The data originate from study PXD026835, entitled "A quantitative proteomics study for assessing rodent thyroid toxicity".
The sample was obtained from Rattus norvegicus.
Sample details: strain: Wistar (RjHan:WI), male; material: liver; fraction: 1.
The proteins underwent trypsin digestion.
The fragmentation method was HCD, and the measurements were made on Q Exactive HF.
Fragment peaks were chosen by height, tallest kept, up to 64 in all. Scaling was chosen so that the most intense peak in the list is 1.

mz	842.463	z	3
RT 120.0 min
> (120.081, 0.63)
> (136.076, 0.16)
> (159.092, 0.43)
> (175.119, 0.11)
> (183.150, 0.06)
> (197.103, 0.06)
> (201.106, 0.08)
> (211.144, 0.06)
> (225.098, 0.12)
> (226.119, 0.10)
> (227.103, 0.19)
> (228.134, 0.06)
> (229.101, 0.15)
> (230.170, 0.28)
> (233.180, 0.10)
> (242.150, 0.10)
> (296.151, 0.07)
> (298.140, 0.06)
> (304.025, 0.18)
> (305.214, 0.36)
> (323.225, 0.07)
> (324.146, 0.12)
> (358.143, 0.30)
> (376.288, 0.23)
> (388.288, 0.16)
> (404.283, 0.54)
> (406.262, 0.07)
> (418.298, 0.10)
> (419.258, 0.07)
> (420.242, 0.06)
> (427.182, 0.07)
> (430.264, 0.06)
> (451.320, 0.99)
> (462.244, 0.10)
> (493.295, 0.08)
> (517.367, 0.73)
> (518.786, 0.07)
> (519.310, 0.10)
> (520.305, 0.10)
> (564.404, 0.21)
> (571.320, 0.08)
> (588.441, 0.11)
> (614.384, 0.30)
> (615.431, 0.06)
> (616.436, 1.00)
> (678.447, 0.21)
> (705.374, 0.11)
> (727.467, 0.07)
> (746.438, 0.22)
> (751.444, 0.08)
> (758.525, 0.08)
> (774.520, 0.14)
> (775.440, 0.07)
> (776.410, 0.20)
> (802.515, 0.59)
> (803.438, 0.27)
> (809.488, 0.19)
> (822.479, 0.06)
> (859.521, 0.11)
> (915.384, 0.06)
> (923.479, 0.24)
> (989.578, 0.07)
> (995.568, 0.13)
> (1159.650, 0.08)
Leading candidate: (tmtpro)-VLVWPMEFSHWMNIK(tmtpro) [99%]
PTMs: a TMTpro tag on the N-terminus and a TMTpro tag on K15
Elemental formula: C108[13C]14H183N23[15N]4O26S2
Monoisotopic mass: 2524.3620 Da
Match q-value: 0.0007
Stretches of unproven order: P5-E7, F8-H10
Peak identities:
- y1 +K(tmtpro), 451.320
- y2 +I, 564.404
- y3 +N, 678.447
- y4 +M, 809.488
- y5 +W, 995.568
- b1 +(tmtpro)-V, 404.283
- b2 +L, 517.367
- b3 +V, 616.436
- b4 +W, 802.515
- b7 +PME, 1159.650
- a1, 376.288
- a3, 588.441
- a4, 774.520
- int(SH-CO), 197.103
- int(PM-CO), 201.106
- int(SH), 225.098
- int(NI), 228.134
- int(PM), 229.101
- int(HW-CO), 296.151
- int(HW), 324.146
- int(PME), 358.143
- F immonium, 120.081
- W immonium, 159.092
- intact tag, 305.214